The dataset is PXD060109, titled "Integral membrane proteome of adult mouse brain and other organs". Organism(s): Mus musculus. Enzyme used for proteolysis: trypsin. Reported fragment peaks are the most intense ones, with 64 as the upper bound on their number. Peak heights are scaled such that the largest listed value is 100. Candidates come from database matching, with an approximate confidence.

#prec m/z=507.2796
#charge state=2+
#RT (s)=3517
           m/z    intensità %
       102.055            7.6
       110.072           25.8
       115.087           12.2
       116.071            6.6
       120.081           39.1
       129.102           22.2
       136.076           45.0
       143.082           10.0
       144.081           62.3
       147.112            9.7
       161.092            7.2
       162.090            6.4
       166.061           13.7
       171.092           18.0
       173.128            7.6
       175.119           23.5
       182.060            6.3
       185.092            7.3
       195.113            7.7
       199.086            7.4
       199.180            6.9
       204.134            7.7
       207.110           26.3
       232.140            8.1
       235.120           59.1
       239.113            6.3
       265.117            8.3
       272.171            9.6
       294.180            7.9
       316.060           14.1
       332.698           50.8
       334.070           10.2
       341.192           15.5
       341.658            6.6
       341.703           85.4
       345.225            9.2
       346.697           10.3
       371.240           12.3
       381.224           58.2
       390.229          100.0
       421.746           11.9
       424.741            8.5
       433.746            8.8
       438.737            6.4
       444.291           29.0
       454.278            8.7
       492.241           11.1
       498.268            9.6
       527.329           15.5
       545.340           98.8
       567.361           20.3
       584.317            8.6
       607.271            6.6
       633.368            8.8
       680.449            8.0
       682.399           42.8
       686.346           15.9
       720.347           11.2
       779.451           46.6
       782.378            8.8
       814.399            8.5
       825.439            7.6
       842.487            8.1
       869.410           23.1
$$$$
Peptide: FSPHTVLGR
ID confidence: very high, 99%
Mods: none
Formula: C46H72N14O12
Share of listed intensity explained: 58%
Backbone bonds with an ion: 8 of 8
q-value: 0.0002
Source protein: NPC1-like intracellular cholesterol transporter 1 (Npc1l1, Q6T3U4)
Protein positions: 331-339
Observed mass: 1012.545 Da
Order not fixed by the main ion series: none
Fragment matches: y1 = 175.119, y2 = 232.140, y3 = 345.225, y4 = 444.291, y5 = 545.340, y6 = 682.399, y6(2+) = 341.703, y7 = 779.451, y7(2+) = 390.229, y8(2+) = 433.746, y5-18 = 527.329, y6-18(2+) = 332.698, y7-18(2+) = 381.224, y8-18(2+) = 424.741, a2 = 207.110, int SP = 185.092, int PH = 235.120, int HT = 239.113, imm H = 110.072, imm F = 120.081